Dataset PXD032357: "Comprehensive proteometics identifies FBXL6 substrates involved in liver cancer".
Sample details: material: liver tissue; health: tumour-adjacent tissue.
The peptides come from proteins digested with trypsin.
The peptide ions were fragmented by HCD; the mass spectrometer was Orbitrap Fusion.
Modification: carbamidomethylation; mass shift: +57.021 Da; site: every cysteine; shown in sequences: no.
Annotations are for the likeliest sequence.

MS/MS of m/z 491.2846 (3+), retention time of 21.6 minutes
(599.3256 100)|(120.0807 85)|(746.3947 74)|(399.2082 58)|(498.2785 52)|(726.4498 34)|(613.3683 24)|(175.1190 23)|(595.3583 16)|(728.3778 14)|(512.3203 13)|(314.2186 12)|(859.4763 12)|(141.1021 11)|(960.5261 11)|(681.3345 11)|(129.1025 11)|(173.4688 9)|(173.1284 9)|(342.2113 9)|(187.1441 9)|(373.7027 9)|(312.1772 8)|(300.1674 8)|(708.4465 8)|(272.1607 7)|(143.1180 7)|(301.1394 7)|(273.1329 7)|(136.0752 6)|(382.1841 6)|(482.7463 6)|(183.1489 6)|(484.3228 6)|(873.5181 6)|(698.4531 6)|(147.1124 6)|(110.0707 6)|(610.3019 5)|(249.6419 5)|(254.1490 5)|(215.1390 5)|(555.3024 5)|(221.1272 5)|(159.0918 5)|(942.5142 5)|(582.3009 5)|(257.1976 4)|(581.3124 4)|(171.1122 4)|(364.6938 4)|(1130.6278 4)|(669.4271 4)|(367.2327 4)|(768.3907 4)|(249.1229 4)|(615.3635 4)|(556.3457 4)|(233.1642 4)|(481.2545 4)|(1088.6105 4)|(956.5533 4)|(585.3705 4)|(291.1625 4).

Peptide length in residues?
12 residues.

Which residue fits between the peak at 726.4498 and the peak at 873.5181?
It works out to 147.0683, which fits phenylalanine (F) (residue mass 147.0684).

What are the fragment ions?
{"175.1190": "y1", "312.1772": "y2", "399.2082": "y3", "498.2785": "y4", "249.6419": "y4²⁺", "599.3256": "y5", "300.1674": "y5²⁺", "746.3947": "y6", "373.7027": "y6²⁺", "859.4763": "y7", "960.5261": "y8", "1130.6278": "y10", "615.3635": "y11²⁺", "342.2113": "b2", "512.3203": "b4", "613.3683": "b5", "726.4498": "b6", "873.5181": "b7", "382.1841": "y3-NH3", "481.2545": "y4-NH3", "581.3124": "y5-H2O", "582.3009": "y5-NH3", "291.1625": "y5-H2O²⁺", "728.3778": "y6-H2O", "364.6938": "y6-H2O²⁺", "942.5142": "y8-H2O", "595.3583": "b5-H2O", "708.4465": "b6-H2O", "956.5533": "b8-H2O", "314.2186": "a2", "484.3228": "a4", "585.3705": "a5", "698.4531": "a6", "143.1180": "int GI-CO", "171.1122": "int GI", "187.1441": "int IT-CO", "215.1390": "int IT", "221.1272": "int FT-CO", "249.1229": "int FT", "254.1490": "int GIT-H2O", "272.1607": "int GIT", "110.0707": "imm H", "120.0807": "imm F"}

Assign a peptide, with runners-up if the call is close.
K[GG]VGITLFTVSHR
Match confidence: 99%

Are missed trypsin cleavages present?
No site was missed.